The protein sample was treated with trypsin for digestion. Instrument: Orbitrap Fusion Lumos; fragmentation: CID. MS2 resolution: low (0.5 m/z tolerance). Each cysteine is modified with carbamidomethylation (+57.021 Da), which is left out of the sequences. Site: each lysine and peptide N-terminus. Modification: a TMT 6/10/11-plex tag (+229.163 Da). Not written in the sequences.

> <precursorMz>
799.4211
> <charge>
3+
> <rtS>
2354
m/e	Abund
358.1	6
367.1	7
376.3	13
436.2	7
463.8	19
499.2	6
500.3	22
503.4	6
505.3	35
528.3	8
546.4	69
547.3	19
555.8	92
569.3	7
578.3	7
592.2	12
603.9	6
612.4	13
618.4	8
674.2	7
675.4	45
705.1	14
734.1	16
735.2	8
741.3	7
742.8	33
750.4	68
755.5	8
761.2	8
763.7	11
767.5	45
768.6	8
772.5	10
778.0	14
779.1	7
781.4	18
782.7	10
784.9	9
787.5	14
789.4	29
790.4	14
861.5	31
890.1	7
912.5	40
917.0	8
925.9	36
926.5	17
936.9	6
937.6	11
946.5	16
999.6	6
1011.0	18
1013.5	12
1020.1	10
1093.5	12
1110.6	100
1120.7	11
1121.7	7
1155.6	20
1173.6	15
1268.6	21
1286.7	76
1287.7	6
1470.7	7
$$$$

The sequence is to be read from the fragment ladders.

In neutral form, the 3+ precursor at m/z 799.4211 has a mass of 2395.241 Da.

y series from the C-terminal end, starting value H2O + H+ (19.018):
y1 376.3: +357.3 = K(+229.16)
y2 505.3: +129.0 = E
y3 618.4: +113.1 = L/I
y4 675.4: +57.0 = G
y5 789.4: +114.0 = N
y6 926.5: +137.1 = H
y7 1013.5: +87.0 = S
y8 1110.6: +97.1 = P
MH+ - last y ion: 1285.6 = residues left unassigned

Beginning at a proton (1.007), read the b ions from the N-terminus:
b ion 546.4: +545.4 = a mass that would fit C(+57.02) + R, after taking off the terminal +229.16
b ion 912.5: +366.1 = residues left unassigned
b ion 999.6: +87.1 = S
b ion 1173.6: +174.0 = a gap consistent with S + S
b ion 1286.7: +113.1 = L/I
b ion 1470.7: +184.0 = a mass that would fit A + L/I, or P + S

Putting the steps together: [545.4][366.1]S[174.0]LPSHNGLEK. This is not a full sequence. L stands for leucine or isoleucine, which have the same mass.

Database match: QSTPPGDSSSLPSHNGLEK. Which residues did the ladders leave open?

545.4 Da is (+229.16)-QST, whose residues add up to 545.301.
366.1 Da is PPGD, whose residues add up to 366.154.
174.0 Da is SS, whose residues add up to 174.064.
Its calculated mass is 2395.239 Da, and the precursor gives 2395.241.

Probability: 0.99
Matched peaks: y1 (376.3) | y2 (505.3) | y3 (618.4) | y4 (675.4) | y5 (789.4) | y6 (926.5) | y6^2 (463.8) | y7 (1013.5) | y8 (1110.6) | y8^2 (555.8) | y9^2 (612.4) | y12^2 (742.8) | y16^2 (925.9) | y18^2 (1020.1) | b3 (546.4) | b7 (912.5) | b8 (999.6) | b8^2 (500.3) | b10 (1173.6) | b11 (1286.7) | b13 (1470.7) | b15^2 (861.5) | b16^2 (890.1) | b17^2 (946.5) | b18^2 (1011.0) | y5-NH3 (772.5) | y8-NH3 (1093.5) | y12-H2O^2 (734.1) | y16-H2O^2 (917.0) | b3-H2O (528.3) | b10-H2O^2 (578.3) | b11-H2O (1268.6) | b17-H2O^2 (937.6) | b3 iso1 (547.3) | y5 iso1 (790.4) | b11 iso1 (1287.7)